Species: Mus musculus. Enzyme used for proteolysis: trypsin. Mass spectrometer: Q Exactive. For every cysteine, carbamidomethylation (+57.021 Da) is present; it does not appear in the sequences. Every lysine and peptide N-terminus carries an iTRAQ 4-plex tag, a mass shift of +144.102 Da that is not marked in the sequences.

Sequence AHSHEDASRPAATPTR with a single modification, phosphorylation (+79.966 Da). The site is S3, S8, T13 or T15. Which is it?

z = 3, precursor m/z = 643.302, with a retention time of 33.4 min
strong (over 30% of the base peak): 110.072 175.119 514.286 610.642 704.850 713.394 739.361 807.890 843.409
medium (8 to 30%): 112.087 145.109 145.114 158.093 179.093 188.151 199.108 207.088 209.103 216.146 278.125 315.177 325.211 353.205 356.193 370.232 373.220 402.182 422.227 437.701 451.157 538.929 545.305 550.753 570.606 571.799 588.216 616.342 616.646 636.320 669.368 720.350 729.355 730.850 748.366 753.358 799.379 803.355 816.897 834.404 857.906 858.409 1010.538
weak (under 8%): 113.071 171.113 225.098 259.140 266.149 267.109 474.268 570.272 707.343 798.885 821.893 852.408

Ion evidence (y10++ at 514.286, y11++ at 571.799 and y13++ at 704.850) fits S3, not S8. A fit to y10++ at 514.286, y13++ at 704.850 and y7 at 713.394 is obtained with S3 and not with T13. y10++ at 514.286, y13++ at 704.850 and y7 at 713.394 can be matched with the modification on S3, but not with it on T15. So it is S3: AHS[Phospho]HEDASRPAATPTR.

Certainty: very strong, 99%
Annotated peaks: imm. H = 110.072, imm. R-NH3 = 112.087, cleaved tag = 145.109, y1-NH3 = 158.093, int(TP-CO) = 171.113, y1 = 175.119, a1 = 188.151, int(TP) = 199.108, b1 = 216.146, y2-NH3 = 259.140, int(HE) = 267.109, int(ASR) = 315.177, a2 = 325.211, b2 = 353.205, y3-NH3 = 356.193, y3 = 373.220, b6-H3PO4++ = 402.182, b3-H3PO4 = 422.227, b7-H3PO4++ = 437.701, y4 = 474.268, y10++ = 514.286, y5 = 545.305, y11++ = 571.799, precursor-H3PO4+++ = 610.642, y6 = 616.342, y12++ = 636.320, y13++ = 704.850, y7 = 713.394, b13-H3PO4++ = 729.355, y14-H3PO4++ = 739.361, b6-H3PO4 = 803.355, y15-H3PO4++ = 807.890, y10-NH3 = 1010.538